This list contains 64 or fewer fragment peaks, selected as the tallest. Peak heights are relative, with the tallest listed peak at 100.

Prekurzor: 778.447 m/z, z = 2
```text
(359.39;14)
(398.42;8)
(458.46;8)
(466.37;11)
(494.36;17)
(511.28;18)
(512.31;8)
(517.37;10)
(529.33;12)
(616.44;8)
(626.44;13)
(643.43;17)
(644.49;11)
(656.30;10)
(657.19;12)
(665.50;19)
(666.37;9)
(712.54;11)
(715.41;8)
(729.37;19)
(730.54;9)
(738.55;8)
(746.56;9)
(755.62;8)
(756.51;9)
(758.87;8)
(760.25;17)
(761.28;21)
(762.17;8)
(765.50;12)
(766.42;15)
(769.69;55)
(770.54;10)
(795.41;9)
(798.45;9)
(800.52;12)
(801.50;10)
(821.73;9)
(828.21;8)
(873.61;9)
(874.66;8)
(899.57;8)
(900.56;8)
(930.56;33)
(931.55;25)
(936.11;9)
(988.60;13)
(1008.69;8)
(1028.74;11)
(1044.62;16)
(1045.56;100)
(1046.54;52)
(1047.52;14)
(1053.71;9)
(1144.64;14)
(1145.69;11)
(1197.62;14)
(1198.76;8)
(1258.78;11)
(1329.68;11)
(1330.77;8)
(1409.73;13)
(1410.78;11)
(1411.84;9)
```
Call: LLANVDGVMNAVLVK (confident)
Formula: C69H122N18O20S
Monoisotopic mass: 1554.8803 Da
Bond coverage: 11 of 14
Observed mass: 1554.879 Da
Order not shown by the fragments: V8-M9, L13-V14
Marked peaks: y(3) (359.39) | y(4) (458.46) | b(5)-NH3 (494.36) | b(5) (511.28) | y(5) (529.33) | b(6) (626.44) | y(6) (643.43) | y(13)(2+) or b(7)-H2O (665.50) | b(8)-NH3 (765.50) | p-H2O(2+) (769.69) | y(8) (873.61) | y(9) (930.56) | y(9) isotope (931.55) | y(10) (1045.56) | y(10) isotope (1046.54) | y(11) (1144.64) | y(11) isotope (1145.69) | b(12) (1197.62) | b(12) isotope (1198.76) | y(12) (1258.78) | y(13) (1329.68) | y(13) isotope (1330.77) | b(14) (1409.73) | b(14) isotope (1410.78)

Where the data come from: The study's record names Bathymodiolus thermophilus and Bathymodiolus azoricus. The sample: material: gill tissue. Digested with trypsin. Fragment masses are of low resolution, good to about 0.5 m/z.